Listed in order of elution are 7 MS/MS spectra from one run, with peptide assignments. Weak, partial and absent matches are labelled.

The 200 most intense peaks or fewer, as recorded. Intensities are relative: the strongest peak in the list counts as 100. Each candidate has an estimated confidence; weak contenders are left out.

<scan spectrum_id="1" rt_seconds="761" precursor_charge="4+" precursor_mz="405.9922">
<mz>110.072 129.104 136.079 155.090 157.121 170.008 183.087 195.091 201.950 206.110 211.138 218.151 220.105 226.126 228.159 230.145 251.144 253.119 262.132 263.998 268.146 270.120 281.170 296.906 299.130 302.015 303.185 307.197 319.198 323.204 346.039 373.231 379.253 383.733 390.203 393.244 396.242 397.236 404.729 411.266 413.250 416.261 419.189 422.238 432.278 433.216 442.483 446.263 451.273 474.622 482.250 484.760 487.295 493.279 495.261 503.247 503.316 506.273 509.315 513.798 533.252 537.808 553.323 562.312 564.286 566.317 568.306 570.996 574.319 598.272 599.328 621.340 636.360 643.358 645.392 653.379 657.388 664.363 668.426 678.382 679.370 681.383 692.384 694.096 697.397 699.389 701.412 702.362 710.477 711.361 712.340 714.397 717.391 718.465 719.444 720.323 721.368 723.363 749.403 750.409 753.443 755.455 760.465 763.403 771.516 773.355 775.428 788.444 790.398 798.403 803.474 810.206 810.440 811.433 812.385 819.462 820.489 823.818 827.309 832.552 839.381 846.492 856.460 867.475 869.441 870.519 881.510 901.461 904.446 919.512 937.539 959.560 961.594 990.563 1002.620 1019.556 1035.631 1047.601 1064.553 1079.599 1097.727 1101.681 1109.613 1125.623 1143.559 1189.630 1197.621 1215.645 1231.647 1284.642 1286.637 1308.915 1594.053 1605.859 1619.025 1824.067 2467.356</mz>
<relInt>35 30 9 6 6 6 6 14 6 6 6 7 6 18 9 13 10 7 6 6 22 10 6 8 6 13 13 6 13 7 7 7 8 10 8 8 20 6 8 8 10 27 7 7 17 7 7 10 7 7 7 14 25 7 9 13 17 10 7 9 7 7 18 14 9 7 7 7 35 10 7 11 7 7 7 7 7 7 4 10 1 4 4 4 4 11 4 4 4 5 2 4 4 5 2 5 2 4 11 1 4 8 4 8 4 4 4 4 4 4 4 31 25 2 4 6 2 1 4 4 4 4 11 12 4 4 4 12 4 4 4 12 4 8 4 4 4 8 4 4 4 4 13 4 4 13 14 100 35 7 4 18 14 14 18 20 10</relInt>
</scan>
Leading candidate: AQVKGHGAKVAAALTKA
Confidence: 99%
Protein: Hemoglobin subunit alpha (HBA, P01966)
What each peak is: [(218.151, "y2"), (319.198, "y3"), (432.278, "y4"), (503.316, "y5"), (645.392, "y7"), (323.204, "y7++"), (474.622, "y15+++"), (621.340, "b6"), (678.382, "b7"), (749.403, "b8"), (1047.601, "b11"), (397.236, "b13+++"), (653.379, "y14-NH3++"), (959.560, "b10-NH3"), (643.358, "b14-NH3++"), (110.072, "imm(H)"), (750.409, "b8 isotope")]

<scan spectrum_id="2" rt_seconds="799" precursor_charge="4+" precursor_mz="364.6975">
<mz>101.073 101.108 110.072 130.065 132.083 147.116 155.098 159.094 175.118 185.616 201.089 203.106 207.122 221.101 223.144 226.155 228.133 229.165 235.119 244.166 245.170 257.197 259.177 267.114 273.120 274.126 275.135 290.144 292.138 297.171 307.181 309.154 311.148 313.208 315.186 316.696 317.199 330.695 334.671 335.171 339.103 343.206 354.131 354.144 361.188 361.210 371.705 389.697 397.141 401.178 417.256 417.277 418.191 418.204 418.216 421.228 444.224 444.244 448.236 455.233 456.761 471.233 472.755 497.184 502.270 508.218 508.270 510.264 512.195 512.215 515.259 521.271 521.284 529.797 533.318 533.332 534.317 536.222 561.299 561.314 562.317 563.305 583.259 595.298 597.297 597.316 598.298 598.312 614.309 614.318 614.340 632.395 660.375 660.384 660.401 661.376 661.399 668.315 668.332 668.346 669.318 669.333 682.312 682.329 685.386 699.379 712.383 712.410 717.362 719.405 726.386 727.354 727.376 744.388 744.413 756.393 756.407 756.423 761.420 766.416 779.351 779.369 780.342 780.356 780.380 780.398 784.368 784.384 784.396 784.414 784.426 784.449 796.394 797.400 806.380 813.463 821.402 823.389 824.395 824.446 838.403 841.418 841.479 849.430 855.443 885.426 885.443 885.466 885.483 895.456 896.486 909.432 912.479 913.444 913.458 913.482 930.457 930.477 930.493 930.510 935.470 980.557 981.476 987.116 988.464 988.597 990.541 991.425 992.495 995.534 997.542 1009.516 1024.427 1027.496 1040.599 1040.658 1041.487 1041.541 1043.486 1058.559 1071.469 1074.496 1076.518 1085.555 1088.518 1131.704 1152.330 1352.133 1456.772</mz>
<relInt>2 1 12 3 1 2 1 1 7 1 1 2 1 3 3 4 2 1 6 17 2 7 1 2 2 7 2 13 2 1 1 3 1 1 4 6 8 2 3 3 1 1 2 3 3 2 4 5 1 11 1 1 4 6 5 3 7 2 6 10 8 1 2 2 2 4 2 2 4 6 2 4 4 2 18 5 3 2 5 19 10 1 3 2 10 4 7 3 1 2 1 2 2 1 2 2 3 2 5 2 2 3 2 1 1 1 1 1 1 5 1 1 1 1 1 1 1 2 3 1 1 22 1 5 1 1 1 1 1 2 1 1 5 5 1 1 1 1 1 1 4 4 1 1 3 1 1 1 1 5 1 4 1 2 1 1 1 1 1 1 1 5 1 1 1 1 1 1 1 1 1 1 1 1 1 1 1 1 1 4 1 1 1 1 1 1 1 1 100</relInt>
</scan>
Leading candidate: GPHVGLVQASEHPK
Confidence: 99%
Protein: Cochlin (COCH, O43405)
What each peak is: [(147.116, "y1"), (244.166, "y2"), (510.264, "y4"), (597.297, "y5"), (668.332, "y6"), (334.671, "y6++"), (796.394, "y7"), (895.456, "y8"), (292.138, "b3"), (448.236, "b5"), (561.314, "b6"), (660.375, "b7"), (330.695, "b7++"), (226.155, "y2-H2O"), (290.144, "y5-H2O++"), (779.369, "y7-NH3"), (389.697, "y7-H2O++"), (990.541, "y9-H2O"), (274.126, "b3-H2O"), (841.479, "b9-H2O"), (421.228, "b9-H2O++"), (533.318, "a6"), (632.395, "a7"), (354.144, "SEH internal"), (101.073, "imm(Q)"), (101.108, "imm(K)"), (110.072, "imm(H)"), (245.170, "y2 isotope"), (534.317, "a6 isotope"), (562.317, "b6 isotope"), (598.298, "y5 isotope"), (669.333, "y6 isotope"), (780.380, "y7-NH3 isotope"), (797.400, "y7 isotope")]

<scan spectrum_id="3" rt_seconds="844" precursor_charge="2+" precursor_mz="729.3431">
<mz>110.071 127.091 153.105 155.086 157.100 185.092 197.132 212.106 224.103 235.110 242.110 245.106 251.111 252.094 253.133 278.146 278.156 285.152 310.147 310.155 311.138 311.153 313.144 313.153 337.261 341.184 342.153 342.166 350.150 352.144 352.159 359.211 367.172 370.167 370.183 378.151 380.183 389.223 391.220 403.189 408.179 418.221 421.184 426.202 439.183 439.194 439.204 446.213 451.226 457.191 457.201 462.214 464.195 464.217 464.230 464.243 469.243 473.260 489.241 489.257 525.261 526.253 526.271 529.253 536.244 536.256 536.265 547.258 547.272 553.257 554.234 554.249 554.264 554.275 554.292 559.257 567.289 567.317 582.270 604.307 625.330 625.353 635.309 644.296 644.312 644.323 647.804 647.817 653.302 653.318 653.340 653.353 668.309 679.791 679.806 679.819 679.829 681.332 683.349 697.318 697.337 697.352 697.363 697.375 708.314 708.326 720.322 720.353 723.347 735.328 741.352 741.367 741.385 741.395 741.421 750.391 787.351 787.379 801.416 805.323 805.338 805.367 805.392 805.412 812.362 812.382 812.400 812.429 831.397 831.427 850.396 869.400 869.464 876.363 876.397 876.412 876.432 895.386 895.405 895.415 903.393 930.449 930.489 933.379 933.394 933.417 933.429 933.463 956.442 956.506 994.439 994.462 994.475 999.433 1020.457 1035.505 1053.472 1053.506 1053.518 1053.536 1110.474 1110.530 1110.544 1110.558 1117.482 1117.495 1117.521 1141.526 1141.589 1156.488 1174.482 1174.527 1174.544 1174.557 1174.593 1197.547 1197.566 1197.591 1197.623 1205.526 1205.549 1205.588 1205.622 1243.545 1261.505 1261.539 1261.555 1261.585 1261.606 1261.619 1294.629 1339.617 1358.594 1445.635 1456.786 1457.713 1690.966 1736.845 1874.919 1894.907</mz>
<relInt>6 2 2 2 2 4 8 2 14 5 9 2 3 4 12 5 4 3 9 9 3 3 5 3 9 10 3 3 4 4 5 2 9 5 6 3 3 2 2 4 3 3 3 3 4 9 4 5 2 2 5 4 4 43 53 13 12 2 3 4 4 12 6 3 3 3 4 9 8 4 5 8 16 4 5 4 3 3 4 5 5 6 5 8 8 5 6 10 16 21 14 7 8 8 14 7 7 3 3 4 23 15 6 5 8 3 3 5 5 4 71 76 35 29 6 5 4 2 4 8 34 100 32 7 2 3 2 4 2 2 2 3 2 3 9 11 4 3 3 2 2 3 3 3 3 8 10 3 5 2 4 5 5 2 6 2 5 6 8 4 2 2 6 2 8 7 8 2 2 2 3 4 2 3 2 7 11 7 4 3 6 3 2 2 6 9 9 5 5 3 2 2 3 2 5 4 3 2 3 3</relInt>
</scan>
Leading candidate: VPSGPSGAPPM[Oxidation]PGGPH
Confidence: 95%
Protein: MAPK-interacting and spindle-stabilizing protein-like (MAPK1IP1L, Q8NDC0)
What each peak is: [(253.133, "y2"), (310.147, "y3"), (367.172, "y4"), (464.230, "y5"), (708.314, "y7"), (805.367, "y8"), (403.189, "y8++"), (876.397, "y9"), (933.429, "y10"), (1020.457, "y11"), (1117.521, "y12"), (559.257, "y12++"), (1174.527, "y13"), (1261.555, "y14"), (1358.594, "y15"), (679.806, "y15++"), (197.132, "b2"), (341.184, "b4"), (525.261, "b6"), (582.270, "b7"), (653.318, "b8"), (750.391, "b9"), (994.462, "b11"), (1205.549, "b14"), (547.258, "y6-CH4SO"), (644.312, "y7-CH4SO"), (741.367, "y8-CH4SO"), (812.400, "y9-CH4SO"), (1053.518, "y12-CH4SO"), (1110.530, "y13-CH4SO"), (1156.488, "y13-H2O"), (1197.566, "y14-CH4SO"), (1243.545, "y14-H2O"), (1294.629, "y15-CH4SO"), (647.817, "y15-CH4SO++"), (635.309, "b8-H2O"), (554.292, "a7"), (625.330, "a8"), (697.352, "p-CH4SO++"), (720.353, "p-H2O++"), (212.106, "PGG internal"), (224.103, "PSG-H2O internal"), (242.110, "PSG internal"), (313.153, "PSGA internal"), (342.153, "PPM[Oxidation] internal"), (426.202, "PSGPS internal"), (439.204, "PPM[Oxidation]P internal"), (110.071, "imm(H)"), (311.153, "y3 isotope")]

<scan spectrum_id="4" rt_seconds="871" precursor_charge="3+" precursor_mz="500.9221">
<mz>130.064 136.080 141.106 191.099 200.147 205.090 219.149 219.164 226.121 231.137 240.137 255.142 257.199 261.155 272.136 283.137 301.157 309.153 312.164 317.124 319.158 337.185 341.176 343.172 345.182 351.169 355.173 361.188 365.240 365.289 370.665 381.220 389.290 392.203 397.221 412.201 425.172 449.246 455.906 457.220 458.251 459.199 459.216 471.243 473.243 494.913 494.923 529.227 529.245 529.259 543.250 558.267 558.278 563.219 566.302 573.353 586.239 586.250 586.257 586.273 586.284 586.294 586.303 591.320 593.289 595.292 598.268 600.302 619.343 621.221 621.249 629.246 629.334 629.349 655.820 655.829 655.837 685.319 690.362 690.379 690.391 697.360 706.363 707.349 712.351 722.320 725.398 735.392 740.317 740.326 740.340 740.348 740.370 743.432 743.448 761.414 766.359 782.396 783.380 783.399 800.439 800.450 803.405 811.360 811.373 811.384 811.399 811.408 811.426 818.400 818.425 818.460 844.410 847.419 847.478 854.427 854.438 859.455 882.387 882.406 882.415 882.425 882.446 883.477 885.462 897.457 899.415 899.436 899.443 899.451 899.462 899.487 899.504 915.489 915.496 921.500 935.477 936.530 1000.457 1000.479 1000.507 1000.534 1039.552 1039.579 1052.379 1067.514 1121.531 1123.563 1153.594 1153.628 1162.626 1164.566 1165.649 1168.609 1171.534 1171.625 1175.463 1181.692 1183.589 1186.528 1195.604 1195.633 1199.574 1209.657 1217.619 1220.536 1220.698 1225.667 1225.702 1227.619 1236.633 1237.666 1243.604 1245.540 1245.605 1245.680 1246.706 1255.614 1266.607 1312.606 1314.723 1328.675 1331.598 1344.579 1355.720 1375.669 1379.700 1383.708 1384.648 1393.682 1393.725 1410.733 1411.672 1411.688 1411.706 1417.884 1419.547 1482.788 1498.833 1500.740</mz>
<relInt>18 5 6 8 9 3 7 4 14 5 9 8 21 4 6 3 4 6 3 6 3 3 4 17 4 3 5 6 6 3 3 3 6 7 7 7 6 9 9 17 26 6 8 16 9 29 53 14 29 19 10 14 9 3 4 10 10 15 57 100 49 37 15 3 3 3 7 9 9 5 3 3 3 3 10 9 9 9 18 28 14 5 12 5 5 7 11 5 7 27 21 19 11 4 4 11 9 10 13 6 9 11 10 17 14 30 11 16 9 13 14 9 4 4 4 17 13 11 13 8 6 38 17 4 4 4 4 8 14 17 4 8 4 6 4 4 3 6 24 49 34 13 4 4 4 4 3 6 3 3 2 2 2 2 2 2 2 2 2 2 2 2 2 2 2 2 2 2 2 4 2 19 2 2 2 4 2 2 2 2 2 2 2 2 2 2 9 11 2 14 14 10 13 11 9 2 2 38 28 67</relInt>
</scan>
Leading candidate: RDAWGPGAAKSGVGTA
Confidence: 99%
Protein: Transferrin receptor protein 1 (TFRC, P02786)
What each peak is: [(191.099, "y2"), (619.343, "y7"), (690.379, "y8"), (761.414, "y9"), (818.425, "y10"), (915.489, "y11"), (458.251, "y11++"), (272.136, "b2"), (343.172, "b3"), (529.245, "b4"), (586.273, "b5"), (740.348, "b7"), (811.384, "b8"), (882.425, "b9"), (655.837, "b14++"), (1411.706, "b15"), (706.363, "b15++"), (473.243, "y6-H2O"), (337.185, "y8-NH3++"), (800.439, "y10-H2O"), (449.246, "y11-H2O++"), (1236.633, "b13-NH3"), (1393.682, "b15-H2O"), (697.360, "b15-H2O++"), (558.278, "a5"), (712.351, "a7"), (783.399, "a8"), (854.427, "a9"), (1383.708, "a15"), (494.923, "p-H2O+++"), (1500.740, "p"), (226.121, "PGA internal"), (283.137, "GPGA internal"), (412.201, "AWGP internal")]

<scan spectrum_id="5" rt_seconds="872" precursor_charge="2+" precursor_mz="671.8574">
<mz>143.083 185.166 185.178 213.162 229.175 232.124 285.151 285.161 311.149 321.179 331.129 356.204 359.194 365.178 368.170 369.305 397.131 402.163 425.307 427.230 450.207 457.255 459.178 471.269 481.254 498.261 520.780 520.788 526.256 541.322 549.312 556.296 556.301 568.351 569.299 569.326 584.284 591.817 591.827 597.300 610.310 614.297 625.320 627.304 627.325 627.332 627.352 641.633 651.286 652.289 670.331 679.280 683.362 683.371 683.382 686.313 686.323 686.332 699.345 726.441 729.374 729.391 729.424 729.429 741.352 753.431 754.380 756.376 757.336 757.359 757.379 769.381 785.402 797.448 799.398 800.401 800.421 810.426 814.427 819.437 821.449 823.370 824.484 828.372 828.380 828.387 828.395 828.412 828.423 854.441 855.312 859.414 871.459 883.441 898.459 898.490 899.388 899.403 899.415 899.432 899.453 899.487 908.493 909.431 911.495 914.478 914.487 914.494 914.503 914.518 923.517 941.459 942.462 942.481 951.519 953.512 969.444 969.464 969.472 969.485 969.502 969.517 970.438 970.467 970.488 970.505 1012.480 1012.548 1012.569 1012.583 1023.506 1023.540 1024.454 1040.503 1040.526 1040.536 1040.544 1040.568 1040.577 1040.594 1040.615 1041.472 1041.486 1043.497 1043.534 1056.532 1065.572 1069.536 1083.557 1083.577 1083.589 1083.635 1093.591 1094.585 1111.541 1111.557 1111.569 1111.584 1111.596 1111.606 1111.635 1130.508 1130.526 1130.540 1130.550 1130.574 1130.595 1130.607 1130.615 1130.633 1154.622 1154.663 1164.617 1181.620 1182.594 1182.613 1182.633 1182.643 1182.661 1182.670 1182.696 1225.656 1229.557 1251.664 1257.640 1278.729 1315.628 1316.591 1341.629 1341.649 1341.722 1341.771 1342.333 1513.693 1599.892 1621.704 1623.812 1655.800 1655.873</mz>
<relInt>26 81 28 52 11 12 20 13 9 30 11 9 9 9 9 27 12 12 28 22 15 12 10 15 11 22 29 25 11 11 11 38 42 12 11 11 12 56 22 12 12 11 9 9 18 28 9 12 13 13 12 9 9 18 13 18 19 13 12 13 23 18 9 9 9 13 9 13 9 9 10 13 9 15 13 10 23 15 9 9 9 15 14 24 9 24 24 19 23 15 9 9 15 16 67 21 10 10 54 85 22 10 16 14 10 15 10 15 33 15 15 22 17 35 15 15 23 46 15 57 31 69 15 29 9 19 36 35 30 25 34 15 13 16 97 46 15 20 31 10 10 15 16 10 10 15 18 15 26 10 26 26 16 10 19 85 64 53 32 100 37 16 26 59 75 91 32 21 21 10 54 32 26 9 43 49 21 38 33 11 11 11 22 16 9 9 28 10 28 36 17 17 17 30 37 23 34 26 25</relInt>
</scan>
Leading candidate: LVSENAGRAAAAAAA
Confidence: 99%
Protein: Solute carrier family 12 member 2 (SLC12A2, P55011)
What each peak is: [(232.124, "y3"), (729.391, "y9"), (800.421, "y10"), (914.503, "y11"), (1043.534, "y12"), (1130.550, "y13"), (213.162, "b2"), (614.297, "b6"), (898.459, "b9"), (969.517, "b10"), (1040.536, "b11"), (520.780, "b11++"), (1111.584, "b12"), (556.296, "b12++"), (1182.613, "b13"), (591.817, "b13++"), (627.332, "b14++"), (143.083, "y2-H2O"), (285.151, "y4-H2O"), (526.256, "b5-NH3"), (597.300, "b6-NH3"), (810.426, "b8-NH3"), (951.519, "b10-H2O"), (1023.506, "b11-NH3"), (1093.591, "b12-H2O"), (1164.617, "b13-H2O"), (185.166, "a2"), (1012.548, "a11"), (1083.589, "a12"), (1154.622, "a13"), (331.129, "SEN internal"), (356.204, "AGRA internal"), (402.163, "SENA internal"), (1094.585, "b12-H2O isotope")]

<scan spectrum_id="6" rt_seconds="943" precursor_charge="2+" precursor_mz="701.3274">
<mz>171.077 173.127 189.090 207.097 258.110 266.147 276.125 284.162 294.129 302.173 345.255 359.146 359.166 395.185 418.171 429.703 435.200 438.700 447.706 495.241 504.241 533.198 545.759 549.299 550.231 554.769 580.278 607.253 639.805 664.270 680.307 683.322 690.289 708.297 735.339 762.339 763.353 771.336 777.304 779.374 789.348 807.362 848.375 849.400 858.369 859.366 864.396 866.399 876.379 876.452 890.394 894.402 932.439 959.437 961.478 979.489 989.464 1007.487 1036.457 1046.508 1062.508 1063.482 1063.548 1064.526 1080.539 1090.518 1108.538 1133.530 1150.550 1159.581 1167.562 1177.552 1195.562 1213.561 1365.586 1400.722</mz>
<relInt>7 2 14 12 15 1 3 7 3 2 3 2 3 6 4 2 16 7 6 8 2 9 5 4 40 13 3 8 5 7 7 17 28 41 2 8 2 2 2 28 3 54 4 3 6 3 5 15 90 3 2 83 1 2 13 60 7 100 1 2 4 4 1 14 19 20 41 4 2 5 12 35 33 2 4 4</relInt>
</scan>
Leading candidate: HPTAEASAELTSST
Confidence: 60%
Alternatives: HPTAEASAETLSST [15%]
What each peak is, taking the likeliest candidate: [(207.097, "y2"), (294.129, "y3"), (395.185, "y4"), (866.399, "y9"), (1167.562, "y12"), (894.402, "b9"), (447.706, "b9++"), (1007.487, "b10"), (504.241, "b10++"), (1108.538, "b11"), (554.769, "b11++"), (1195.562, "b12"), (189.090, "y2-H2O"), (276.125, "y3-H2O"), (848.375, "y9-H2O"), (876.379, "b9-H2O"), (438.700, "b9-H2O++"), (989.464, "b10-H2O"), (495.241, "b10-H2O++"), (1090.518, "b11-H2O"), (545.759, "b11-H2O++"), (1177.552, "b12-H2O"), (979.489, "a10"), (1080.539, "a11"), (284.162, "LTS-H2O internal"), (302.173, "LTS internal")]

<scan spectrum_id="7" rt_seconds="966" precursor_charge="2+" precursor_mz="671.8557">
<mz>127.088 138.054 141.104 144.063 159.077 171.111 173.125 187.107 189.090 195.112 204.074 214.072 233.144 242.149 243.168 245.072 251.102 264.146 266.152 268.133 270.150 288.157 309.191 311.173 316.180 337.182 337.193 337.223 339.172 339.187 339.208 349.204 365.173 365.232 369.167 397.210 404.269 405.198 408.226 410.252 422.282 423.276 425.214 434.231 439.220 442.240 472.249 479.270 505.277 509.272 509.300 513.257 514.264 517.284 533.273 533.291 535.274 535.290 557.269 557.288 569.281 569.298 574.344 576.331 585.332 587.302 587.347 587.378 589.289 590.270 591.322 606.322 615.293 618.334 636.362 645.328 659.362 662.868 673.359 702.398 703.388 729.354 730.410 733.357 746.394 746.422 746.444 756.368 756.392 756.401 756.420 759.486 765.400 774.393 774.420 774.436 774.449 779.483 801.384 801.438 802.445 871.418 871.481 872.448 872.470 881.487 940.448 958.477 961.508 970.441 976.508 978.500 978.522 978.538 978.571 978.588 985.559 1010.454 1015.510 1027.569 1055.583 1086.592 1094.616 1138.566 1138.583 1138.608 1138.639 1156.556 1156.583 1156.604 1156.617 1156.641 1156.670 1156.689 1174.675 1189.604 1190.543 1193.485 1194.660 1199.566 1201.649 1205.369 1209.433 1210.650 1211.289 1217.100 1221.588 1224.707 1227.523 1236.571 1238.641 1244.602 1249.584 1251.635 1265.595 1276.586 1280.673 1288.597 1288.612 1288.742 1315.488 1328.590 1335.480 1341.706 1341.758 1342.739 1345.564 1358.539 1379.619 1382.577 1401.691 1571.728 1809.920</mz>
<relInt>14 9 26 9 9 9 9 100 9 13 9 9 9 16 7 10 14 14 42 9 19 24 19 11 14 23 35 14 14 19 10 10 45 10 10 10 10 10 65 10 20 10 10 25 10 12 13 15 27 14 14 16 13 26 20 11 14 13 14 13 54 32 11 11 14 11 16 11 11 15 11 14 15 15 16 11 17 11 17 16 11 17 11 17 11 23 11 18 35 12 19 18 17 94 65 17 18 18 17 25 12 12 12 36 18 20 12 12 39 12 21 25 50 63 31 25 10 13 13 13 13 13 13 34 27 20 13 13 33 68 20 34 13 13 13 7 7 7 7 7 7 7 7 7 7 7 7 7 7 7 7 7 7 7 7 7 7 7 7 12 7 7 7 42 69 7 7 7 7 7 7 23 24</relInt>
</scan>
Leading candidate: TPPAPAPAAPPSTPA
Confidence: 90%
Protein: Reticulon-4 (RTN4, Q9NQC3)
What each peak is: [(187.107, "y2"), (288.157, "y3"), (472.249, "y5"), (569.298, "y6"), (976.508, "y11"), (535.290, "b6"), (703.388, "b8"), (774.420, "b9"), (871.481, "b10"), (1055.583, "b12"), (1156.604, "b13"), (270.150, "y3-H2O"), (958.477, "y11-H2O"), (517.284, "b6-H2O"), (756.401, "b9-H2O"), (1138.583, "b13-H2O"), (171.111, "a2"), (746.422, "a9"), (1027.569, "a12"), (662.868, "p-H2O++")]

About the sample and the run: Organism: Homo sapiens. HLA-DQ affinity purification with SPVL3 antibody from cell pellets, acid elution, offline C18 RP-HPLC fractionation at pH 2 (2-min fractions), with iRT peptides added; nanoLC C18 gradient, TripleTOF 5600, positive mode IDA with CID. Conditions of this sample: run type: fraction series; strain: IHW09043; material: HLA-homozygous B lymphoblastoid cells; medium: RPMI with 15% fetal bovine serum and sodium pyruvate; extract: HLA-DQ-bound peptides (SPVL3 antibody affinity eluate); fraction: RP-HPLC fraction 17. Enzyme field: none; sample not digested. The mass spectrometer used for acquisition was TripleTOF 5600.